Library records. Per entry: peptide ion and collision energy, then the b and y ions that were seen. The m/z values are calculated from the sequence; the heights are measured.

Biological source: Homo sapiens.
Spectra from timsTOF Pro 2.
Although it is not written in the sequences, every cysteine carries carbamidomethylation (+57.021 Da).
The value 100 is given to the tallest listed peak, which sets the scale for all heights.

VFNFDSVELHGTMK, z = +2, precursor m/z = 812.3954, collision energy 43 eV
BEGIN PEAKS
379.20|100.0 (y(3)+)
436.22|72.5 (y(4)+)
573.28|69.8 (y(5)+)
623.28|44.3 (b(5)+)
815.41|6.7 (y(7)+)
914.48|40.9 (y(8)+)
1001.51|39.6 (y(9)+)
1116.54|81.9 (y(10)+)
1188.57|22.8 (b(10)+)
1263.60|26.9 (y(11)+)
END PEAKS

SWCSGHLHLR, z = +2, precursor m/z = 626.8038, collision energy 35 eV
BEGIN PEAKS
175.12|90.4 (y(1)+)
425.26|93.0 (y(3)+)
538.35|100.0 (y(4)+)
675.40|30.8 (y(5)+)
715.26|71.8 (b(6)+)
732.43|26.9 (y(6)+)
819.46|78.2 (y(7)+)
828.35|29.5 (b(7)+)
965.40|91.0 (b(8)+)
979.49|61.5 (y(8)+)
END PEAKS

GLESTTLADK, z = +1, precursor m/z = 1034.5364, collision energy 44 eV
BEGIN PEAKS
446.26|100.0 (y(4)+)
648.36|51.8 (y(6)+)
735.39|41.6 (y(7)+)
773.40|54.7 (b(8)+)
888.43|56.2 (b(9)+)
977.51|64.3 (y(9)+)
END PEAKS

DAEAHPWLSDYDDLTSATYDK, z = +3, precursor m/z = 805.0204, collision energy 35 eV
BEGIN PEAKS
425.20|29.5 (y(3)+)
460.72|22.9 (b(8)++)
504.23|22.9 (b(9)++)
524.21|48.5 (b(5)+)
526.25|30.2 (y(4)+)
597.29|21.0 (y(5)+)
621.26|15.1 (b(6)+)
643.28|34.6 (b(11)++)
684.32|38.8 (y(6)+)
700.79|32.9 (b(12)++)
758.30|45.4 (b(13)++)
785.37|100.0 (y(7)+)
807.34|20.2 (b(7)+)
814.85|30.0 (b(14)++)
865.37|41.9 (b(15)++)
898.45|27.3 (y(8)+)
920.43|45.6 (b(8)+)
1013.48|24.1 (y(9)+)
1122.49|19.0 (b(10)+)
1128.51|26.3 (y(10)+)
1285.55|26.6 (b(11)+)
1400.58|6.8 (b(12)+)
1515.60|13.7 (b(13)+)
END PEAKS

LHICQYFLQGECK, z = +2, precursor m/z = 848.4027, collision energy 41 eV
BEGIN PEAKS
307.14|100.0 (y(2)+)
364.23|57.3 (b(3)+)
493.21|46.7 (y(4)+)
524.26|28.2 (b(4)+)
621.27|45.4 (y(5)+)
652.32|78.4 (b(5)+)
734.35|39.2 (y(6)+)
815.39|44.9 (b(6)+)
881.42|33.0 (y(7)+)
962.46|16.3 (b(7)+)
1044.48|59.5 (y(8)+)
1075.54|41.8 (b(8)+)
1172.54|26.4 (y(9)+)
1203.60|46.3 (b(9)+)
1332.57|38.8 (y(10)+)
1445.66|34.8 (y(11)+)
END PEAKS

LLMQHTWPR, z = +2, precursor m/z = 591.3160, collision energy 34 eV
BEGIN PEAKS
458.25|78.7 (y(3)+)
559.30|100.0 (y(4)+)
623.33|56.6 (b(5)+)
696.36|66.2 (y(5)+)
824.42|80.1 (y(6)+)
955.46|80.1 (y(7)+)
1068.54|72.8 (y(8)+)
END PEAKS

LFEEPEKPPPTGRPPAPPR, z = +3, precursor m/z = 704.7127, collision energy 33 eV
BEGIN PEAKS
519.24|47.4 (b(4)+)
523.30|21.1 (y(10)++)
571.83|65.5 (y(11)++)
620.35|93.6 (y(12)++)
634.37|100.0 (y(6)+)
684.40|39.2 (y(13)++)
739.89|56.2 (b(13)++)
797.45|99.4 (y(15)++)
861.97|49.7 (y(16)++)
873.44|60.3 (b(7)+)
926.49|56.2 (y(17)++)
1045.59|25.7 (y(10)+)
1142.64|35.1 (y(11)+)
END PEAKS